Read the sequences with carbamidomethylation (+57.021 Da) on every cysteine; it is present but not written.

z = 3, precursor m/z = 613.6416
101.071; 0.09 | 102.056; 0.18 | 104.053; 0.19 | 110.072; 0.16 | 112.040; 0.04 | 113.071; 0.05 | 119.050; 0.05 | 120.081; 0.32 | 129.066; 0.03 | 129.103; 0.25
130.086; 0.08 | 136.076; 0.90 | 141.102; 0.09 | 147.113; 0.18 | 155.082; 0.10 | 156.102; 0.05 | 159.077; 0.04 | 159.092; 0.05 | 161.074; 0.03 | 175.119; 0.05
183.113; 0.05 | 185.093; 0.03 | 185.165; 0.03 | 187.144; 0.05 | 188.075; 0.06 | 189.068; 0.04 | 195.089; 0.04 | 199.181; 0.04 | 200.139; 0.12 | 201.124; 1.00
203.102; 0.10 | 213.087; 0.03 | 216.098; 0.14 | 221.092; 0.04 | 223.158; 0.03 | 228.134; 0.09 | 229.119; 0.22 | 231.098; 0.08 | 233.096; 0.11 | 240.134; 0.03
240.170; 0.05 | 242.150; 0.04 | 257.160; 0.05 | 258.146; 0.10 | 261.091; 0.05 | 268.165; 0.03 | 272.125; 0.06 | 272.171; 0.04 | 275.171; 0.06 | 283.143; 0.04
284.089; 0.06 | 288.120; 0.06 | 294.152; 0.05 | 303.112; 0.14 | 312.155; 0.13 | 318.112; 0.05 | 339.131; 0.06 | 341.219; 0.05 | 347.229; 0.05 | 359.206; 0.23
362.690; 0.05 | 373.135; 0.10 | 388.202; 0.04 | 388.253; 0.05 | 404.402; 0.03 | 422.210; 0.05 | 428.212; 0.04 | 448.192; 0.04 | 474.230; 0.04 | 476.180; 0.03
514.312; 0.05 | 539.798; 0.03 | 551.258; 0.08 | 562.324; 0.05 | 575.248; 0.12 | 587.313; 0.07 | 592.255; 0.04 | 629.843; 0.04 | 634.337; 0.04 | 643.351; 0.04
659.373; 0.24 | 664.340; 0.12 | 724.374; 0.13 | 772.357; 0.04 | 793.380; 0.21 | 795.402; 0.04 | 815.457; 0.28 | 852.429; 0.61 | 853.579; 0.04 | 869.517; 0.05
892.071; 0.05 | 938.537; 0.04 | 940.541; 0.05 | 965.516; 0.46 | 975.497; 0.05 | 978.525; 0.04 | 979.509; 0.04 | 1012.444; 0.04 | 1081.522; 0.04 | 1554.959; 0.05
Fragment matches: 175.119 [y1 +R], 272.171 [y2 +P], 359.206 [y3 +S], 474.230 [y4 +D], 587.313 [y5 +I], 724.374 [y6 +H], 362.690 [y6^2], 795.402 [y7 +A], 852.429 [y8 +G], 965.516 [y9 +I], 539.798 [y10^2 +I], 229.119 [b2 +DI], 312.155 [b3-18], 201.124 [a2], 242.150 [internal-IGA], 288.120 [internal-TEG], 303.112 [internal-GMN], 318.112 [internal-EGM], 341.219 [internal-NII], 102.056 [immonium E], 104.053 [immonium M], 110.072 [immonium H]
Likeliest peptide: DITEGMNIIGAHIDSPR - 0.99
Modified residues: none
Calculated monoisotopic mass: 1837.8992 Da
Explained intensity: 39%
Cleavages seen: 11 of 16
Neutral mass: 1837.903 Da
Order not fixed by the main ion series: D1-I2, T3-N7

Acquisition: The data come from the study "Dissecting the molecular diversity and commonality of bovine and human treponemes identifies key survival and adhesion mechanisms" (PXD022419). The sample: organism: Treponema pedis; material: cell pellet. The proteins had been digested by trypsin. Analysis was carried out on Q Exactive.